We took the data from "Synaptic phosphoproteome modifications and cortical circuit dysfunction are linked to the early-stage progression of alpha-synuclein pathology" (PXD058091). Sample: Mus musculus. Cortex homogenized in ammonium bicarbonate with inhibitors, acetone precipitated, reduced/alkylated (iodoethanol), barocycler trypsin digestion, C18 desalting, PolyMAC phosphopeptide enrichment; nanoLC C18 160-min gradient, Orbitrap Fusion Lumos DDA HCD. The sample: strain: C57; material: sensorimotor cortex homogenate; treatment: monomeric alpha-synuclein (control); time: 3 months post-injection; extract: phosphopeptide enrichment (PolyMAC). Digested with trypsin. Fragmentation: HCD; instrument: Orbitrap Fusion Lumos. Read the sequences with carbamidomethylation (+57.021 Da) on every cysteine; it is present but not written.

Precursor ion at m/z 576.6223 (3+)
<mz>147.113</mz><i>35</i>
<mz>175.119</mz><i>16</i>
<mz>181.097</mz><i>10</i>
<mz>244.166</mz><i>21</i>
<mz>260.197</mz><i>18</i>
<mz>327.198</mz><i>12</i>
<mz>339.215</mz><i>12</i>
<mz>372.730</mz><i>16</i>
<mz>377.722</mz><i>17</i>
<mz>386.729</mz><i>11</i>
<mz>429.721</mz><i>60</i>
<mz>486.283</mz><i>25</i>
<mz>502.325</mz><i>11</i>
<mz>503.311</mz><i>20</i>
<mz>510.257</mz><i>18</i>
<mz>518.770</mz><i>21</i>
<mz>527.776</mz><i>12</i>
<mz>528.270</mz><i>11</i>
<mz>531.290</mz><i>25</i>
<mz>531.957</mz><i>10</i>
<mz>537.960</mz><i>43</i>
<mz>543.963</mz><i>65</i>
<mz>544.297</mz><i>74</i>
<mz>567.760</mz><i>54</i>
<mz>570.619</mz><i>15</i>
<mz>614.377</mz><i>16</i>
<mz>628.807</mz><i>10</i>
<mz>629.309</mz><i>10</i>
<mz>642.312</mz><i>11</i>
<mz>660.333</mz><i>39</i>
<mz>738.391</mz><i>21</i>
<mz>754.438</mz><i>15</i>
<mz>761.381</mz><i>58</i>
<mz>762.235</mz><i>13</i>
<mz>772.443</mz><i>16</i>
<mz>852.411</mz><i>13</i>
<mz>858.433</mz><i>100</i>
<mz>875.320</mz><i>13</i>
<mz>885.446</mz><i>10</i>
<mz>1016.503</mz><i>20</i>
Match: RIS(ph)FKGTPTEEQVR
Match probability: 99%
Molecular formula: C71H119N22O26P; Theoretical neutral mass: 1726.8403 Da; Precursor error: +2.7 ppm; Share of listed intensity explained: 57%; Cleavages seen: 6 of 13; Observed mass: 1726.845 Da
Ion assignments: [(175.119, "y1"), (339.215, "b3-98"), (386.729, "b7-98(2+)"), (429.721, "y7(2+)"), (486.283, "b4-98"), (531.290, "y4"), (543.963, "prec-98(3+)"), (544.297, "prec-98(3+)+i"), (570.619, "prec-18(3+)"), (614.377, "b5-98"), (660.333, "y5"), (761.381, "y6"), (772.443, "b7-98"), (852.411, "b7-18"), (858.433, "y7"), (1016.503, "y9")]